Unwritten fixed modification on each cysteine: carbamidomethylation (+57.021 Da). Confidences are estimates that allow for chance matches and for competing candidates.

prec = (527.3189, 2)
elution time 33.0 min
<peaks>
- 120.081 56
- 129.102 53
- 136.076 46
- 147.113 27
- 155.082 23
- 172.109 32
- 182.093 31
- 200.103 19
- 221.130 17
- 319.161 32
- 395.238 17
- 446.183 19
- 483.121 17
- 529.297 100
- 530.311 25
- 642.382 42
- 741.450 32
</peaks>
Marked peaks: y1+ 147.113 | y3+ 319.161 | y5+ 529.297 | y6+ 642.382 | y7+ 741.450 | b2+ 200.103 | y1-H2O+ 129.102 | b2-H2O+ 182.093 | a2+ 172.109
Proposed sequence: QAIVLPIGDK
Confidence: secure
Modifications: none
Formula: C48H84N12O14
Monoisotopic mass: 1052.6230 Da
Error: +0.2 ppm
Bond coverage: 6 of 9
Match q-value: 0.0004
Precursor neutral mass: 1052.623 Da

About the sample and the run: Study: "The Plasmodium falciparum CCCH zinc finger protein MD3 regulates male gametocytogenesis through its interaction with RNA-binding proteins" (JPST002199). Experimental condition: organism: Plasmodium falciparum. Digestion was done with trypsin. Fragment ions were generated by HCD.